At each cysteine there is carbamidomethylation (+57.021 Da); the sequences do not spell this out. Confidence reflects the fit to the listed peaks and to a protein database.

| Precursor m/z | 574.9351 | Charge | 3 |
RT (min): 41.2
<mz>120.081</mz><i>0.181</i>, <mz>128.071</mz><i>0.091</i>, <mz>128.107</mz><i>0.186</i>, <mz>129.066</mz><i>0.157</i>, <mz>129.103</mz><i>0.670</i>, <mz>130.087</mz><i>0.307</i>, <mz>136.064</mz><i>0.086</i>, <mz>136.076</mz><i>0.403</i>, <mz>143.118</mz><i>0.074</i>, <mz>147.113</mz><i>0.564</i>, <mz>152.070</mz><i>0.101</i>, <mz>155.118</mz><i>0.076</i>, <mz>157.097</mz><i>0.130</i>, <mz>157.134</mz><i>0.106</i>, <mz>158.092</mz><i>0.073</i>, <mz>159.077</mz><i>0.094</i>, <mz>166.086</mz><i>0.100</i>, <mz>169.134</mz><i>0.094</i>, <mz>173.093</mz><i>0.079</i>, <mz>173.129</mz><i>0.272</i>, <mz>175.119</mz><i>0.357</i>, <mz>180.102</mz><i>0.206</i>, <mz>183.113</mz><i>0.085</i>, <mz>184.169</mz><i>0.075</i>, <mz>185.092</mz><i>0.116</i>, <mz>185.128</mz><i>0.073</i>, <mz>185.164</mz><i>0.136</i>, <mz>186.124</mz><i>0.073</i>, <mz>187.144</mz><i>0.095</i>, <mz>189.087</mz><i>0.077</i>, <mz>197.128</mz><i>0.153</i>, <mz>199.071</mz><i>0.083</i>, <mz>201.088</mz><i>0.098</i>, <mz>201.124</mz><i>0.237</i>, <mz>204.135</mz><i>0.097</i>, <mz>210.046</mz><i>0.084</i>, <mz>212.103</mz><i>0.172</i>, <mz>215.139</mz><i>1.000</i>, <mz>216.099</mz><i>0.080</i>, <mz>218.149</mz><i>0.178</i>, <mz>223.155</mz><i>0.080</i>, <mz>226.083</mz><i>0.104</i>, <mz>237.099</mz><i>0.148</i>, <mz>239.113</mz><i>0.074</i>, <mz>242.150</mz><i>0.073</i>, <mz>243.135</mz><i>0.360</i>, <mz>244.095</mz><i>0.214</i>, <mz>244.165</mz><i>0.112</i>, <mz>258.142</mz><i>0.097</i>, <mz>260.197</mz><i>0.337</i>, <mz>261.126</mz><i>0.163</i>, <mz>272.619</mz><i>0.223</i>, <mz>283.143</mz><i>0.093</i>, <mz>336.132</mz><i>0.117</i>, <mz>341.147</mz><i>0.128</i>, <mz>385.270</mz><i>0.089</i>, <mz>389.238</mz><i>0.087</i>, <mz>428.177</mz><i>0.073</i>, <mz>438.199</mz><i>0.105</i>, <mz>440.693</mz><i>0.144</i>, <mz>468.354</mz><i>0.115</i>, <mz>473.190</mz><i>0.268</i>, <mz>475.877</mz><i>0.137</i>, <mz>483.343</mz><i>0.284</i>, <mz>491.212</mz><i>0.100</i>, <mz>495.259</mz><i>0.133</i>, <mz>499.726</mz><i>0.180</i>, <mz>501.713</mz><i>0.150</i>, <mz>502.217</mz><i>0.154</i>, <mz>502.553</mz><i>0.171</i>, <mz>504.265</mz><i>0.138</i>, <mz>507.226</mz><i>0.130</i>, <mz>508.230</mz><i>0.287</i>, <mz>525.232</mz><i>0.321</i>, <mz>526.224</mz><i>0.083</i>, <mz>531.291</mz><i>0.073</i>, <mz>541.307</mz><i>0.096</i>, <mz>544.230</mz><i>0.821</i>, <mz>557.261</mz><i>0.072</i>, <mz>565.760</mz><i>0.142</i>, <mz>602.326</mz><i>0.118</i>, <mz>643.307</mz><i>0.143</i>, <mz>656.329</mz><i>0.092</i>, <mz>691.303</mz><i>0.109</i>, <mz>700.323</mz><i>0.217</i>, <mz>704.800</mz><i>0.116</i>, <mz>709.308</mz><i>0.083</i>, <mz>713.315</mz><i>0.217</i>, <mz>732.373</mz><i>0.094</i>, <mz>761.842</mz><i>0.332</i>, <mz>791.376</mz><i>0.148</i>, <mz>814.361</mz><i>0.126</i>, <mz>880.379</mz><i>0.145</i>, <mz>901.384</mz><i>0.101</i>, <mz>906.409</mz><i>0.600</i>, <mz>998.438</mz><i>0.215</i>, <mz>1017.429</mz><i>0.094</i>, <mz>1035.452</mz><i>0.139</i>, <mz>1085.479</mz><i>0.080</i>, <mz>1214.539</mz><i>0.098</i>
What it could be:
* VTPPNESPSNGVAHCR[+0.9840] - about even
Peak annotations:
mz,ion
336.132,y2
473.190,y3
237.099,y3 2+
544.230,y4
272.619,y4 2+
643.307,y5
700.323,y6
814.361,y7
901.384,y8
998.438,y9
499.726,y9 2+
1085.479,y10
1214.539,y11
713.315,y13 2+
475.877,y13 3+
761.842,y14 2+
508.230,y14 3+
201.124,b2
158.092,y1-H2O
159.077,y1-NH3
491.212,y9-NH3 2+
704.800,y13-NH3 2+
183.113,b2-H2O
173.129,a2
341.147,int. PNE
428.177,int. PNES
438.199,int. PPNE
525.232,int. PPNES

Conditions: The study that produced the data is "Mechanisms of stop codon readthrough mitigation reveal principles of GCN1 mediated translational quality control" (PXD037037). The study covers Caenorhabditis elegans and Homo sapiens. The enzyme used for digestion was trypsin. Acquisition details: instrument Q Exactive HF, fragmentation HCD.